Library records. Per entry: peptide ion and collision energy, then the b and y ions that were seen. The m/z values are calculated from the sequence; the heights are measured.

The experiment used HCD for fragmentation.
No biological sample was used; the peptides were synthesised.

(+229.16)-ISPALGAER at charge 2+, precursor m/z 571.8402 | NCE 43
- [175.1190,999] y1
- [273.1557,30] y5^2
- [304.1616,60] y2
- [343.2543,569] b1
- [357.2007,10] y7^2
- [375.1987,50] y3
- [430.2863,509] b2
- [432.2201,160] y4
- [527.3391,40] b3
- [545.3042,90] y5
- [598.3762,749] b4
- [616.3413,80] y6
- [711.4603,150] b5
- [713.3940,360] y7
- [768.4817,330] b6
- [800.4261,519] y8
- [839.5188,100] b7
- [968.5614,110] b8

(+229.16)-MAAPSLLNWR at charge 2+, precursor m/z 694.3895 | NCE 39
- [175.1190,609] y1
- [351.2083,10] y5^2
- [361.2107,949] b1
- [432.2478,909] b2
- [503.2849,999] b3
- [588.3253,80] y4
- [600.3377,30] b4
- [687.3697,400] b5
- [701.4093,40] y5
- [788.4413,60] y6
- [800.4538,380] b6
- [885.4941,509] y7
- [913.5378,170] b7
- [956.5312,250] y8
- [1027.5808,599] b8

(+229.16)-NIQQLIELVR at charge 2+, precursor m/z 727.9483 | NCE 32
- [175.1190,999] y1
- [274.1874,100] y2
- [344.2131,729] b1
- [387.2714,579] y3
- [457.2972,500] b2
- [516.3140,160] y4
- [585.3558,350] b3
- [629.3981,150] y5
- [713.4144,519] b4
- [742.4822,190] y6
- [826.4984,679] b5
- [870.5407,280] y7
- [939.5825,440] b6
- [998.5993,669] y8
- [1068.6251,879] b7
- [1111.6833,480] y9
- [1181.7091,440] b8
- [1280.7776,370] b9

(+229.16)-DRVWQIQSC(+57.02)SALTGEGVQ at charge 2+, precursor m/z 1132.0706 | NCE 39
- [147.0764,639] y1
- [246.1448,130] y2
- [345.1971,599] b1
- [501.2982,270] b2
- [600.3667,90] b3
- [701.8586,599] b9^2
- [745.3746,999] b10^2
- [780.8931,719] b11^2
- [786.4460,200] b4
- [837.4352,240] b12^2
- [887.9590,70] b13^2
- [914.5046,350] b5
- [916.4697,100] b14^2
- [1009.5018,120] b16^2
- [1027.5886,140] b6
- [1155.6472,160] b7
- [1560.7791,110] b11